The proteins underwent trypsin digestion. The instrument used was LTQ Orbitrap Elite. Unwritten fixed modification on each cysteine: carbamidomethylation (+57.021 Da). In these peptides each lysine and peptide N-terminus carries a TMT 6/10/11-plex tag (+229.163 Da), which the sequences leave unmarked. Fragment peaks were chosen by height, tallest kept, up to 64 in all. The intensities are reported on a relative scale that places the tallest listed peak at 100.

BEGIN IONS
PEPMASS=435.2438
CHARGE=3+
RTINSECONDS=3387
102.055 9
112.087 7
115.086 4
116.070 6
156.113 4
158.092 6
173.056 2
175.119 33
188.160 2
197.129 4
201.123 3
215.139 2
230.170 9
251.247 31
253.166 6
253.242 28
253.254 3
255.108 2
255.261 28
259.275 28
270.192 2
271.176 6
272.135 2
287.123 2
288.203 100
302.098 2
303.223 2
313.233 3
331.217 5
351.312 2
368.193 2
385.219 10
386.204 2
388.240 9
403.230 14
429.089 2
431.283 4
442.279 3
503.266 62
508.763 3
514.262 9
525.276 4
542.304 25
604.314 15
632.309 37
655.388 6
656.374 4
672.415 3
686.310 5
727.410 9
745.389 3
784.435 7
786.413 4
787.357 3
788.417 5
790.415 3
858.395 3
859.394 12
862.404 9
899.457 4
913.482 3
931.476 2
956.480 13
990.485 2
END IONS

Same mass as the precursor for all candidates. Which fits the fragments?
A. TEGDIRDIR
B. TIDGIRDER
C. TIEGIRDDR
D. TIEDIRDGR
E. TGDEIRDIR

Candidate E. Per candidate, the matched b and y ions number 8 for A, 3 for B, 2 for C, 3 for D and 10 for E.

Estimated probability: 99%
Assigned peaks: 102.06 -> imm E; 112.09 -> imm R-NH3; 158.09 -> y1-NH3; 173.06 -> int(GD); 175.12 -> y1; 230.17 -> intact tag; 270.19 -> y2-H2O; 271.18 -> y2-NH3; 272.14 -> int(RD); 288.20 -> y2; 302.10 -> int(GDE); 303.22 -> a1; 331.22 -> b1; 385.22 -> y3-H2O; 386.20 -> y3-NH3; 388.24 -> b2; 403.23 -> y3; 503.27 -> b3; 508.76 -> b7++; 514.26 -> int(DEIR); 542.30 -> y4-NH3; 604.31 -> a4; 632.31 -> b4; 655.39 -> y5-NH3; 672.42 -> y5; 745.39 -> b5; 784.44 -> y6-NH3; 899.46 -> y7-NH3; 956.48 -> y8-NH3